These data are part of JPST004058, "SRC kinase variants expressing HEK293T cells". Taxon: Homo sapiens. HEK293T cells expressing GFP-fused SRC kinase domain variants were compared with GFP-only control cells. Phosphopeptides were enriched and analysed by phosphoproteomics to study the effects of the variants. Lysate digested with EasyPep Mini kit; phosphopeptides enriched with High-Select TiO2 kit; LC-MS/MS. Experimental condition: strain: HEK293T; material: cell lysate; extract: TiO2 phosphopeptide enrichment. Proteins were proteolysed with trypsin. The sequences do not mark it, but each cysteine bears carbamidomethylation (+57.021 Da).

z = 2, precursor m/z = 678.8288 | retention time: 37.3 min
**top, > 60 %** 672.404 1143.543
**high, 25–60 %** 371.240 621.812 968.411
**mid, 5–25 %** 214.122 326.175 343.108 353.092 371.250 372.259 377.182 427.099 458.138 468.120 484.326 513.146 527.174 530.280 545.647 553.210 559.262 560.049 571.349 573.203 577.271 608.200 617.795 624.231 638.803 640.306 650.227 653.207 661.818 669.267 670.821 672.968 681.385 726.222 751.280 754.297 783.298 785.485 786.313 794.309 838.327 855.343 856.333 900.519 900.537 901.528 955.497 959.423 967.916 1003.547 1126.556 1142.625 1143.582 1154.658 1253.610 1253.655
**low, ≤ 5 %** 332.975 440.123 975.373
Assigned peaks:
371.240 y3
484.326 y4
571.349 y5
672.404 y6
785.485 y7
900.519 y8
1143.543 y9
621.812 y10++
214.122 b2
786.313 b6
440.123 b3-NH3
855.343 b7-H2O
968.411 b8-H2O
343.108 internal VY[+79.9663]
Rank 1: NVY[+79.9663]DLTSIPVR
Confidence: very strong, 99%
Modified residues: phosphorylation on Y3; Formula: C57H94N15O21P; Backbone bonds with an ion: 8 of 10; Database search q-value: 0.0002; Protein match: FAS-associated factor 1 (FAF1, Q9UNN5); Order not fixed by the main ion series: P9-R11